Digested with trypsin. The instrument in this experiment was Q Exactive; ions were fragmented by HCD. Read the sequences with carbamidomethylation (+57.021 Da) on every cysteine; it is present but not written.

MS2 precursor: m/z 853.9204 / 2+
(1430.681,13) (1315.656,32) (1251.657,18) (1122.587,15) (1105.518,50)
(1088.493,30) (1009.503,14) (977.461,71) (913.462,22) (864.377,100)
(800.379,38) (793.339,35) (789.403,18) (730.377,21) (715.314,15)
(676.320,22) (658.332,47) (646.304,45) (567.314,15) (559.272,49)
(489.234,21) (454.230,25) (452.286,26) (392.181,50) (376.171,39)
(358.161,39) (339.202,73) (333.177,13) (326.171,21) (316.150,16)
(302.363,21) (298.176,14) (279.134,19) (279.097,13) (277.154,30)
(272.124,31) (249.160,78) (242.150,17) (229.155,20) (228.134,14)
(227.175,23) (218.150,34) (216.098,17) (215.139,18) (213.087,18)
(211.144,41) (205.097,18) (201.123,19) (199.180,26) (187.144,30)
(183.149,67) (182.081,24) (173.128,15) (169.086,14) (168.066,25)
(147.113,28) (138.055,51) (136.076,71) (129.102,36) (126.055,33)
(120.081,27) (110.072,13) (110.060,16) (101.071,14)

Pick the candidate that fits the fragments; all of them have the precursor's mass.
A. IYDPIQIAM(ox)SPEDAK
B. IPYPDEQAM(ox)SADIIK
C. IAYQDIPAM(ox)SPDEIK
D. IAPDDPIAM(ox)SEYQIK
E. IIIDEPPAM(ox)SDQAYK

A

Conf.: 0.99
Marked peaks:
imm Q: 101.071
y(1)-H2O: 129.102
imm Y: 136.076
y(1): 147.113
PI-CO internal: 183.149
y(2)-NH3: 201.123
PI internal: 211.144
DP internal: 213.087
y(2): 218.150
IQ internal: 242.150
a(2): 249.160
b(2): 277.154
YD internal: 279.097
y(3)-NH3: 316.150
DPI internal: 326.171
y(3): 333.177
PIQ internal: 339.202
b(3): 392.181
PIQI internal: 452.286
DPIQ internal: 454.230
b(4): 489.234
y(5): 559.272
y(6): 646.304
y(12)²⁺: 658.332
b(6): 730.377
y(7): 793.339
y(8)-CH4SO: 800.379
y(8): 864.377
y(9)-CH4SO: 913.462
y(9): 977.461
y(10)-NH3: 1088.493
y(10): 1105.518
y(12)-CH4SO: 1251.657
y(12): 1315.656
y(13): 1430.681